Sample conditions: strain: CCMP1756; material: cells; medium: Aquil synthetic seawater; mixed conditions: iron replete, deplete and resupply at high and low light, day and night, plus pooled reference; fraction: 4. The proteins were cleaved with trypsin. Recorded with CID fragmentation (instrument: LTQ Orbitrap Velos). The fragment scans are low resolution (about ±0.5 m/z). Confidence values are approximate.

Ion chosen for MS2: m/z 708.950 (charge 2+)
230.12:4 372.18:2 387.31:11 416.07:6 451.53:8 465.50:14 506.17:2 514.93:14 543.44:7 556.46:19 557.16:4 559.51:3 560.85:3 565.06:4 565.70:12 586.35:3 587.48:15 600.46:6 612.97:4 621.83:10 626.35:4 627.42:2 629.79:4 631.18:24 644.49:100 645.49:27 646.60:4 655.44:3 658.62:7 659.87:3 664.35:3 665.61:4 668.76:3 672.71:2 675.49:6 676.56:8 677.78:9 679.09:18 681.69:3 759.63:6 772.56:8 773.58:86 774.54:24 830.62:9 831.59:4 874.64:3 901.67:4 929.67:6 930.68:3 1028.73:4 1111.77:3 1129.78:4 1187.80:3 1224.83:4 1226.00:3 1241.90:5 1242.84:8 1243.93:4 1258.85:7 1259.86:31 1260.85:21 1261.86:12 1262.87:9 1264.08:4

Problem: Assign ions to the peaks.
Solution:
m/z 644.49: y6
m/z 759.63: y7 +D
m/z 658.62: b2 +(+229.16)-K(+229.16)A
m/z 773.58: b3 +D
m/z 929.67: b5 +GV
m/z 465.50: b5^2
m/z 1028.73: b6 +V
m/z 514.93: b6^2
m/z 1129.78: b7 +T
m/z 565.70: b7^2
m/z 1242.84: b8 +L
m/z 1111.77: b7-H2O
m/z 1224.83: b8-H2O
m/z 559.51: a1
m/z 901.67: a5
m/z 587.48: y5 or b1
m/z 830.62: b4 or y8
m/z 645.49: y6 isotope
m/z 774.54: b3 isotope
m/z 930.68: b5 isotope
m/z 1226.00: b8-H2O isotope
m/z 1243.93: b8 isotope

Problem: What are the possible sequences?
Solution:
  (+229.16)-K(+229.16)ADGVVTLR | near certain

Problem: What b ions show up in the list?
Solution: b2, b3, b5, b6, b7 and b8.

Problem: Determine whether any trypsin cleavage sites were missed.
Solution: 1 skipped, after K1.

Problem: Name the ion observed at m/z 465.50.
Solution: The identity of the m/z 465.50 peak is b5^2: the first 5 residues (KADGV), charge 2+.

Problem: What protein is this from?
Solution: Uncharacterized protein (PECAL_5P24030, A0A8J2SX54), residues 2378 to 2386.